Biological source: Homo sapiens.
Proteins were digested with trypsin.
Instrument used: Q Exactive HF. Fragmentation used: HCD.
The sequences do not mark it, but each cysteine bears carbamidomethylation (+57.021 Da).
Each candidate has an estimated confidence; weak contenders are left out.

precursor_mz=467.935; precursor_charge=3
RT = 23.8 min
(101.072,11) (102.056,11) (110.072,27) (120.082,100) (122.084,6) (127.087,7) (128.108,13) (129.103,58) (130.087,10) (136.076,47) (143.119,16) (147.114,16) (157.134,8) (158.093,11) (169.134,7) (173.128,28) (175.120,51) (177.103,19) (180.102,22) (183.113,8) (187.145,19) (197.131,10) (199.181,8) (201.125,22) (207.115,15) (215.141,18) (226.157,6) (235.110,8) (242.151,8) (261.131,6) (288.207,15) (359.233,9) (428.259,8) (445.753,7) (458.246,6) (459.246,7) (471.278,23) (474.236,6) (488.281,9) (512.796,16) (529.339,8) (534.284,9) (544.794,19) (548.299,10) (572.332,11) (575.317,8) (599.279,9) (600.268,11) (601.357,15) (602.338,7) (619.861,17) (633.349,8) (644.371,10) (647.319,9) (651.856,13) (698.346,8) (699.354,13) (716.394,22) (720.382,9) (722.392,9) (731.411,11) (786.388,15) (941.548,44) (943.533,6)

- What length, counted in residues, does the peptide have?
  A total of 12 residues.

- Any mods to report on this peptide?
  Yes, the peptide bears oxidation on M4 and deamidation on Q9.

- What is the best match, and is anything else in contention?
  VTIM[Oxidation]PKDIQ[Deamidated]LAR
Match confidence: 98%

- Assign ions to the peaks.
  y1-NH3 at 158.093 | a2 at 173.128 | y1 at 175.120 | b2-H2O at 183.113 | b2 at 201.125 | y3 at 359.233 | y8 2+ at 471.278 | y4 at 488.281 | y9-CH4SO 2+ at 512.796 | y9 2+ at 544.794 | y5 at 601.357 | y11-CH4SO 2+ at 619.861 | y11 2+ at 651.856 | y6-NH3 at 699.354 | y6 at 716.394 | y8 at 941.548

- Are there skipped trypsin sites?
  1: after K6.